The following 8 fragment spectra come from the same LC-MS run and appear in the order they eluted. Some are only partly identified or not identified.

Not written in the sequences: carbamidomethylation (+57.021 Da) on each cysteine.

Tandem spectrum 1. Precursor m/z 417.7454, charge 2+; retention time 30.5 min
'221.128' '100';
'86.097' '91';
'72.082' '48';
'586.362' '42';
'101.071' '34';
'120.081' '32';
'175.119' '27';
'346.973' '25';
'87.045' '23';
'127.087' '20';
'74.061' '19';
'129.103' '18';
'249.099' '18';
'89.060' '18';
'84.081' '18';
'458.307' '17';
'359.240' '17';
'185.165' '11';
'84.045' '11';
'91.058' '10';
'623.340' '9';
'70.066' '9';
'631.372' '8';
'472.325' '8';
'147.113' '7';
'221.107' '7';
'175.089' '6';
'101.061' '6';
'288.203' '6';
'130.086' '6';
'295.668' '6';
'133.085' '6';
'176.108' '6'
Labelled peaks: {"175.12": "y1 +R", "288.20": "y2 +I", "359.24": "y3 +A", "458.31": "y4 +V", "586.36": "y5 +Q", "74.06": "a1", "221.13": "a2", "72.08": "imm. V", "84.05": "imm. Q-NH3", "86.10": "imm. L/I", "101.07": "imm. Q", "120.08": "imm. F"}
Candidate: TFQVAIR (confident)
Mods: none

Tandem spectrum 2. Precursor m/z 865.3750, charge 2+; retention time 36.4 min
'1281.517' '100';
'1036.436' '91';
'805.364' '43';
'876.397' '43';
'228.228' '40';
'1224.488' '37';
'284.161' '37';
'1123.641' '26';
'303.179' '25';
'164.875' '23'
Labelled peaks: {"303.18": "y3 +AGR", "805.36": "y7", "876.40": "y8 +A", "1036.44": "y9 +C", "1224.49": "y11 +GM", "1281.52": "y12 +G", "284.16": "b3-H2O"}
Candidate: LTSFGGMCANCDLAGR (fairly confident)
Mods: only the fixed ones

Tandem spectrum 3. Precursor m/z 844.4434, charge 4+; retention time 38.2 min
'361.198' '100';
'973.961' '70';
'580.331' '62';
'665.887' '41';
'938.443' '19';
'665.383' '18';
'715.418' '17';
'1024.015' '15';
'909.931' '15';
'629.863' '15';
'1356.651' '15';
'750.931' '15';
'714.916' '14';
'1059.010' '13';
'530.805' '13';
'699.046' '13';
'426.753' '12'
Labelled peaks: {"361.20": "y2 +WR", "1356.65": "y11", "909.93": "y15^2", "938.44": "y16^2 +G", "973.96": "y17^2 +A", "1059.01": "y19^2 +AV", "580.33": "b11^2", "629.86": "b12^2 +V", "665.38": "b13^2 +A", "714.92": "b14^2 +V", "715.42": "b14^2 isotope"}
Candidate: KVGVKHPDQAVVAVAGPIDHGQVHMTNLDWR (fairly confident)
Mods: none

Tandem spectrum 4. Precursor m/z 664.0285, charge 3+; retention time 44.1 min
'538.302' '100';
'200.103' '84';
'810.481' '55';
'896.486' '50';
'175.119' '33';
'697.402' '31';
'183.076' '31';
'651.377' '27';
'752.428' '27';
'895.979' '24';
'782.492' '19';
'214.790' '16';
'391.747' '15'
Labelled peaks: {"175.12": "y1 +R", "538.30": "y4 +TVY", "651.38": "y5 +I", "752.43": "y6 +T", "895.98": "y15^2", "200.10": "b2 +AQ", "697.40": "b6", "810.48": "b7 +L", "183.08": "b2-NH3", "782.49": "a7", "896.49": "y15^2 isotope"}
Candidate: AQIIRDLPDTDTITVYR (fairly confident)
Mods: none

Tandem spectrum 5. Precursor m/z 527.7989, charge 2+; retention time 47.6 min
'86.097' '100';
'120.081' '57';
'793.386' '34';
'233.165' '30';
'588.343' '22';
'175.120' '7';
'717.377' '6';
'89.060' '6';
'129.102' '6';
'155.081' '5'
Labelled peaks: {"175.12": "y1 +R", "588.34": "y6", "717.38": "y7 +E", "86.10": "imm. L/I"}
Candidate: (pyro)-QIIEGGLSVR (fairly confident)
Mods: cyclisation to pyroglutamate on the N-terminus

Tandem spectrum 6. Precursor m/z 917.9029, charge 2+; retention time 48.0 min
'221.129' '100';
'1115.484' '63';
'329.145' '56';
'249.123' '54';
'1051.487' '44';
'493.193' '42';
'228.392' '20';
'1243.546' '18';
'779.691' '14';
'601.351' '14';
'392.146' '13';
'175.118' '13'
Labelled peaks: {"175.12": "y1 +R", "1115.48": "y9", "1243.55": "y10 +Q", "249.12": "b2 +TF", "493.19": "b4 +ED", "601.35": "y5-CH4SO", "1051.49": "y9-CH4SO", "221.13": "a2", "392.15": "internal-FED"}
Candidate: TFEDVQGYDDM(ox)VMLR (tentative); TFEDVQGYDDMVM(ox)LR (doubtful)

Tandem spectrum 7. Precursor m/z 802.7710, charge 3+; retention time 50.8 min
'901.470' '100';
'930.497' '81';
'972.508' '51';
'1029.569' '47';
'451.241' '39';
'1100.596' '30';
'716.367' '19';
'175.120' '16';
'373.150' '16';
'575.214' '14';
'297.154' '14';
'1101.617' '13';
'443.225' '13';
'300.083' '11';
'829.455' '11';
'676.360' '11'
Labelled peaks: {"175.12": "y1 +R", "676.36": "y6", "901.47": "y8 +PQ", "451.24": "y8^2", "972.51": "y9 +A", "297.15": "internal-APQ"}
Candidate: LAGELLNNPVQVSVAPQATTVER (tentative)
Likely interfering peptide: DSDWAVTLENANLR, 2+, precursor 802.39. Ions: y6 716.37, y7 829.46, y8 930.50, y9 1029.57, y10 1100.60

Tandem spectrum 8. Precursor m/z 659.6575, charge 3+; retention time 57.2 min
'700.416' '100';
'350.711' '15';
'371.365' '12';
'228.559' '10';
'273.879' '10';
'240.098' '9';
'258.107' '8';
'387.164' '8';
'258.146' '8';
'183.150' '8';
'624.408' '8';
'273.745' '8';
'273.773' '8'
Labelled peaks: {"700.42": "y6", "350.71": "y6^2", "240.10": "b2-NH3", "387.16": "b3-NH3", "258.11": "internal-EQ"}
Candidate: QQFEQMEEQVPLMLAR (tentative)

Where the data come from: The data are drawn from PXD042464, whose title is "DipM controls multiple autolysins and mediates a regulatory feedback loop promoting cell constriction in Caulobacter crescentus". This sample is of Caulobacter vibrioides origin. The study maps protein interaction partners of the cell-division regulator DipM and its autolysin targets in Caulobacter crescentus by crosslinking co-immunoprecipitation and mass spectrometry. These runs belong to the SdpA-FLAG bait experiment, in which the FLAG-tagged lytic transglycosylase SdpA is compared with an untagged SdpA control strain. Recorded for this sample: strain: NA1000 derivative; material: cells; extract: anti-FLAG co-immunoprecipitation after formaldehyde crosslinking. The protein sample was treated with trypsin for digestion. Acquisition: HCD on Q Exactive Plus.